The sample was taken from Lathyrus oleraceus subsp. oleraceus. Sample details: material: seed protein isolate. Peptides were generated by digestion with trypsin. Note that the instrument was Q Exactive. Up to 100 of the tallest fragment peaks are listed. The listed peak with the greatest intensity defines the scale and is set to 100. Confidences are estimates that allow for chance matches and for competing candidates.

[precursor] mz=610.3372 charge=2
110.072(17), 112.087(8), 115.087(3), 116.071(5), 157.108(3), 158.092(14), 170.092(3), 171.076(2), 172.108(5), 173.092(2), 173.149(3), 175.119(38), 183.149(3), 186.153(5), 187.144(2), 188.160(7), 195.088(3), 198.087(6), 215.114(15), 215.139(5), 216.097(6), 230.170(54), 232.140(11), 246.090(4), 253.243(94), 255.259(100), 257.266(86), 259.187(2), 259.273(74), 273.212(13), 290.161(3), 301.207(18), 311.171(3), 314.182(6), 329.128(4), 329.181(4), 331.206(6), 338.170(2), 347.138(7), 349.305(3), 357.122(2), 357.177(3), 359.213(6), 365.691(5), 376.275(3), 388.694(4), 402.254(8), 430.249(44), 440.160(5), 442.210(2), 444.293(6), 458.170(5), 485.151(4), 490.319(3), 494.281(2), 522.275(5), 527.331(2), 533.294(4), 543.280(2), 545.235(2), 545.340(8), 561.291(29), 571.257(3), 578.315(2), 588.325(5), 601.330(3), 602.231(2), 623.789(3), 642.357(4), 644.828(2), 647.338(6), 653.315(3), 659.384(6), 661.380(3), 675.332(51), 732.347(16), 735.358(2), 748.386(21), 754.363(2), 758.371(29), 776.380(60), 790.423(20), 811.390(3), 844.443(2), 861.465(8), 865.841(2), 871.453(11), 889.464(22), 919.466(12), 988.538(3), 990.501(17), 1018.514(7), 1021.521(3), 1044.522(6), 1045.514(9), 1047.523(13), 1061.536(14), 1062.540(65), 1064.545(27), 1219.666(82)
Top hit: [+229.1629]-AEMNTLVGR [0.99]
Modified residues: a TMT 6/10/11-plex tag on the N-terminus | Elemental formula: C48[13C]4H91N14[15N]O16S | Theoretical neutral mass: 1218.6593 Da | Share of listed intensity explained: 48% | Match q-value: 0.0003 | From protein: Cupin type-1 domain-containing protein (KIW84_032049, A0A9D4XTC5) | Residues: 508-516
Matched peaks: 175.119 y1, 232.140 y2, 331.206 y3, 444.293 y4, 545.340 y5, 659.384 y6, 790.423 y7, 919.466 y8, 301.207 b1, 430.249 b2, 561.291 b3, 675.332 b4, 776.380 b5, 889.464 b6, 988.538 b7, 157.108 y1-H2O, 158.092 y1-NH3, 215.114 y2-NH3, 314.182 y3-NH3, 527.331 y5-H2O, 642.357 y6-NH3, 543.280 b3-H2O, 758.371 b5-H2O, 871.453 b6-H2O, 273.212 a1, 402.254 a2, 533.294 a3, 647.338 a4, 748.386 a5, 861.465 a6, 601.330 precursor-H2O 2+, 1219.666 precursor, 311.171 NTL-H2O internal, 329.128 MNT-H2O internal, 329.181 NTL internal, 347.138 MNT internal, 112.087 Imm-R-NH3, 230.170 whole tag